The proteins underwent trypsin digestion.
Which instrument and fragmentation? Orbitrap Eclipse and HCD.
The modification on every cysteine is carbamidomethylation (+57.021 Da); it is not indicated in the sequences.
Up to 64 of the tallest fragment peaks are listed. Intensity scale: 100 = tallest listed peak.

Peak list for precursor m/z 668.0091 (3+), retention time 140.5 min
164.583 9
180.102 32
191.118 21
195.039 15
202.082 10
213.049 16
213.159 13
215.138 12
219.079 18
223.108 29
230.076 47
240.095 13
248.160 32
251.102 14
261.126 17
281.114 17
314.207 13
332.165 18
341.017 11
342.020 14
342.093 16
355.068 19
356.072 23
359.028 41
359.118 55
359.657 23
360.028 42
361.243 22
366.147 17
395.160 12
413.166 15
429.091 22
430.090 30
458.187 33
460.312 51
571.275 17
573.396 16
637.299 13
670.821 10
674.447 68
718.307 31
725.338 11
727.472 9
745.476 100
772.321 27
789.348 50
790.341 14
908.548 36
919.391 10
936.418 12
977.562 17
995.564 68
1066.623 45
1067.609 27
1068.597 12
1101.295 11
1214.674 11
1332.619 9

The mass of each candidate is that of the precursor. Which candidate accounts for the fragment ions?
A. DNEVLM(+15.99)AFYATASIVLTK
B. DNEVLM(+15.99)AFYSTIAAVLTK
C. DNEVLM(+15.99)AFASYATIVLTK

Result: C, DNEVLM(+15.99)AFASYATIVLTK.

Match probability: 99%
Fragment ions: 745.476 y7; 674.447 y6; 995.564 y9; 359.118 b3; 460.312 y4; 789.348 b7; 230.076 b2; 1066.623 y10; 908.548 y8; 458.187 b4; 248.160 y2; 718.307 b6; 223.108 internal SY-CO; 772.321 b7-NH3; 361.243 y3; 219.079 internal M(+15.99)A; 332.165 internal LM(+15.99)A; 366.147 internal M(+15.99)AF; 977.562 y9-H2O; 261.126 internal LM(+15.99); 571.275 b5; 342.093 b3-NH3; 573.396 y5; 213.049 b2-NH3; 251.102 internal SY; 213.159 internal VL; 314.207 internal TIV; 215.138 internal TI; 936.418 b8; 202.082 a2; 919.391 b8-NH3; 727.472 y7-H2O